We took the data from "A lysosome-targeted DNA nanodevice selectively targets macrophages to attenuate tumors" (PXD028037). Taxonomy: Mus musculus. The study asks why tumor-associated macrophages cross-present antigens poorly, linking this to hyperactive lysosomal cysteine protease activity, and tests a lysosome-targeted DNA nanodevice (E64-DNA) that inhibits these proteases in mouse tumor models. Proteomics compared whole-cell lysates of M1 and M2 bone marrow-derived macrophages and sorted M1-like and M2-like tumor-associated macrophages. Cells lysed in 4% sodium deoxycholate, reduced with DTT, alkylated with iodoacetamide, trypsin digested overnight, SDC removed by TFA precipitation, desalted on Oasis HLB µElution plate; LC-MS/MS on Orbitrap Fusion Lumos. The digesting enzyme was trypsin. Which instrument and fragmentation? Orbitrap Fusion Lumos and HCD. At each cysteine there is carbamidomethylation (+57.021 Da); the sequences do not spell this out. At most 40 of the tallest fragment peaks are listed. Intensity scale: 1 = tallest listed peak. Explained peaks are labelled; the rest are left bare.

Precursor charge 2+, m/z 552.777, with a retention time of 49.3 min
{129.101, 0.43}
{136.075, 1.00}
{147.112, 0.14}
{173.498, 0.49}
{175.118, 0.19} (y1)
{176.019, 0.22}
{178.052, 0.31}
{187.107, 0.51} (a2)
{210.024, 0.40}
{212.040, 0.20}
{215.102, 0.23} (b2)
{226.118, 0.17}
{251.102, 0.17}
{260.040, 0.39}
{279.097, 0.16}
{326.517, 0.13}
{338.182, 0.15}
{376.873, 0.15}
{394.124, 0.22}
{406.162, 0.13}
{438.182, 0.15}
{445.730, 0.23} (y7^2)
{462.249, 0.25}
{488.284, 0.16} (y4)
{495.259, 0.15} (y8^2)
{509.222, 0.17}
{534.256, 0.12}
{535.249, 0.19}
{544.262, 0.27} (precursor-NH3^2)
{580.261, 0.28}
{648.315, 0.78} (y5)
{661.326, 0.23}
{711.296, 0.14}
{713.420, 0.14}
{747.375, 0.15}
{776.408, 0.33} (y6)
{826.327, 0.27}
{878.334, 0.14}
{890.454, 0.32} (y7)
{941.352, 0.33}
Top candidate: DVNKCEIAR (very high)
Mods: only the fixed ones; Elemental formula: C44H77N15O16S; Monoisotopic mass: 1103.5393 Da; Share of listed intensity explained: 30%; Bond coverage: 6 of 8; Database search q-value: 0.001; Species: Mus musculus; Order not shown by the fragments: E6-A8